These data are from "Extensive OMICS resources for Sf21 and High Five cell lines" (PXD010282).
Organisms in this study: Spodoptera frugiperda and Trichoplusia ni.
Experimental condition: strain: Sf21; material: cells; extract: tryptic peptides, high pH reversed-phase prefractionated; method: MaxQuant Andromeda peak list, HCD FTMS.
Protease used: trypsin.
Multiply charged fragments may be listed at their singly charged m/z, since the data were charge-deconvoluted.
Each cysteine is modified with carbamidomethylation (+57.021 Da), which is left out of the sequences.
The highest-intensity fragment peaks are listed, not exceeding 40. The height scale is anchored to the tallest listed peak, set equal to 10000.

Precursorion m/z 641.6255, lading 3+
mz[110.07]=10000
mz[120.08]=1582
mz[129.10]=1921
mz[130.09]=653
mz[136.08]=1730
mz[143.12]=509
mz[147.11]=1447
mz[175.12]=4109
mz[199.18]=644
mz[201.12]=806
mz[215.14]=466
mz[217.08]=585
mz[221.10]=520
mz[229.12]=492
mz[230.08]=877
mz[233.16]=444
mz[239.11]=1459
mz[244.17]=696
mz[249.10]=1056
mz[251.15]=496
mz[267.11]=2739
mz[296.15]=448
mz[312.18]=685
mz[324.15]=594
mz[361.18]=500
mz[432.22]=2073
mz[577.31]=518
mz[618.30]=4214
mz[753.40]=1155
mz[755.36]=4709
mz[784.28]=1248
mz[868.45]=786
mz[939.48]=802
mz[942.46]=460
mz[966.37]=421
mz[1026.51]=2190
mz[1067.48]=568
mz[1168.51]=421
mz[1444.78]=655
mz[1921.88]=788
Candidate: HETDEDGLSALHWAADR
Certainty: 0.99
Modifications: none
Elemental formula: C81H119N25O30
Explained intensity: 69%
Taxon: Spodoptera frugiperda
Precursor neutral mass: 1921.855 Da
Order not fixed by the main ion series: H1-E2, T3-G7, A15-D16
Marked peaks:
175.12 y1
361.18 y3
432.22 y4
618.30 y5
755.36 y6
868.45 y7
939.48 y8
1026.51 y9
267.11 b2
784.28 b7
1168.51 b11
249.10 b2-H2O
239.11 a2
201.12 internal LS
217.08 internal TD
251.15 internal LH
296.15 internal HW-CO
324.15 internal HW
110.07 imm H